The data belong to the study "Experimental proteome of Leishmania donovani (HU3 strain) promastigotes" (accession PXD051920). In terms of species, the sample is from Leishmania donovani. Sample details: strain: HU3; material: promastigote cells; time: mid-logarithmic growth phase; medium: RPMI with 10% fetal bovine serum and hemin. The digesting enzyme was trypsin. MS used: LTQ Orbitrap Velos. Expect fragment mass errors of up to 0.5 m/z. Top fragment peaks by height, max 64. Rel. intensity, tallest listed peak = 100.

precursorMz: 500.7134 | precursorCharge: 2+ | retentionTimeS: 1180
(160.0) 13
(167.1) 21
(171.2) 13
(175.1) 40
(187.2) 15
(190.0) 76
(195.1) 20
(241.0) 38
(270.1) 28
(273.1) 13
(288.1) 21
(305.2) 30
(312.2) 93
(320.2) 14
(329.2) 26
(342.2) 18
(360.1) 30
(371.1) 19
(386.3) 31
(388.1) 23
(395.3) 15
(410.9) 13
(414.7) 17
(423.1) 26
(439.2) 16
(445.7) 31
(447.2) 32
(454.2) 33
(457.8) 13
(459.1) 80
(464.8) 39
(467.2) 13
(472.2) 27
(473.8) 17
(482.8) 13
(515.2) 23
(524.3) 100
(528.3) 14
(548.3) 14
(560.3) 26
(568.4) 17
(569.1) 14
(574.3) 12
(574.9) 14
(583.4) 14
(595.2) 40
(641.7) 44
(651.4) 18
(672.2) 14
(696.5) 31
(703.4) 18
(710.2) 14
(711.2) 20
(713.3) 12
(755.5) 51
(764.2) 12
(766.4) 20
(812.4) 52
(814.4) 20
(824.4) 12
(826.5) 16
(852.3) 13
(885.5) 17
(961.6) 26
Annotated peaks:
175.1 y1 +R
312.2 y2 +H
524.3 y4 +PD
595.2 y5 +A
696.5 y6 +T
190.0 b1 +(ac)-M(ox)
305.2 b2 +D
574.3 b5 +TAP
388.1 b3-H2O
459.1 b4-H2O
Sequence: (ac)-M(ox)DTAPDHR (very strong, 99%)
Mods: acetylation on the N-terminus and oxidation on M1
Elemental formula: C39H61N13O16S
Calculated mass: 999.4080 Da
Error: +4.2 ppm
Intensity explained: 31%
Bond coverage: 7 of 7